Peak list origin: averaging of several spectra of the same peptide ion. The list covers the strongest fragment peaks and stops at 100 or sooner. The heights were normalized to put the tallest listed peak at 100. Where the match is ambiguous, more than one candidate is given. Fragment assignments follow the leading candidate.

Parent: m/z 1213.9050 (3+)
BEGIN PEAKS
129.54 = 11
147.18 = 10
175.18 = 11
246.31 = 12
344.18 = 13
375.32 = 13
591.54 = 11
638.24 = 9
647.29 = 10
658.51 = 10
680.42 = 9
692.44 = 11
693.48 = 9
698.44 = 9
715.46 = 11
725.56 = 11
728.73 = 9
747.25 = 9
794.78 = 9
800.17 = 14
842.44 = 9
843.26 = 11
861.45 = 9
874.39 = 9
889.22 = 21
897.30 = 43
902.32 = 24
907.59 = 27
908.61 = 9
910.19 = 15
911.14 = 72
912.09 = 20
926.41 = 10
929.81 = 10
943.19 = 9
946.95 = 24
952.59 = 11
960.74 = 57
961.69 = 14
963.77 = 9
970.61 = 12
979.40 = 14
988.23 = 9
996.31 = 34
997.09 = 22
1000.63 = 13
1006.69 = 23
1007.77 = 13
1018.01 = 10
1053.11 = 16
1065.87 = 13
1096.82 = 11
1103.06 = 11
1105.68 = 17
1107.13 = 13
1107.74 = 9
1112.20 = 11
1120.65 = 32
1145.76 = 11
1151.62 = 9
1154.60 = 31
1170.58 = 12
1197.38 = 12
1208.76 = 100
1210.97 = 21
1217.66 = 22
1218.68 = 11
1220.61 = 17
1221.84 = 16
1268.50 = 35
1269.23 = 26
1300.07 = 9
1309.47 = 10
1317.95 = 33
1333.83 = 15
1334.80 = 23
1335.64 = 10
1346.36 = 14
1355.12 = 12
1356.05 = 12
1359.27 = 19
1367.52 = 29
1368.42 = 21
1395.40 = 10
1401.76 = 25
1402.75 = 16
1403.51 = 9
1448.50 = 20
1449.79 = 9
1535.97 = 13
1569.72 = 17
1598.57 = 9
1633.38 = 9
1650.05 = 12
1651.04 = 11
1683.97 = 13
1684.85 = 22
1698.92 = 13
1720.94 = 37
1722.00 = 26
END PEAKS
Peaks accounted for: y1 = 147.18; y2 = 246.31; y3 = 375.32; y5 = 591.54; b6 = 647.29; y6 = 692.44; y8 = 907.59; y8 isotope = 908.61; b18++ = 960.74; y18++ = 979.40; b19++ = 996.31; y9 = 1006.69; y9 isotope = 1007.77; b20++ = 1053.11; b21++ = 1096.82; y10 = 1105.68; b23++ = 1210.97; b11 = 1217.66; b11 isotope = 1218.68; y11 = 1220.61; b24++ = 1268.50; b25++ = 1317.95; y12 = 1333.83; y25++ = 1355.12; b26++ = 1367.52; b13 = 1401.76; b13 isotope = 1402.75; y14 = 1535.97; y30++ = 1598.57; b31++ = 1633.38; b16 = 1683.97; y16 = 1720.94; y16 isotope = 1722.00
Best match: TSQQSDVADREPSPANHVANSDLDVVSQTTDEVK
Certainty: 0.99
Other possibilities: none
Chemical formula: C148H239N45O62 | Calculated monoisotopic mass: 3638.6932 Da | Backbone bonds with an ion: 20 of 33 | Stretches of unproven order: T1-Q4, S5-D6, V7-D9, R10-E11, P12-S13, P14-N16, H17-V18, S27-Q28, T30-D31

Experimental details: Source organism: Zea mays. Spectra were acquired by HCD fragmentation. Expect fragment mass errors of up to 0.5 m/z.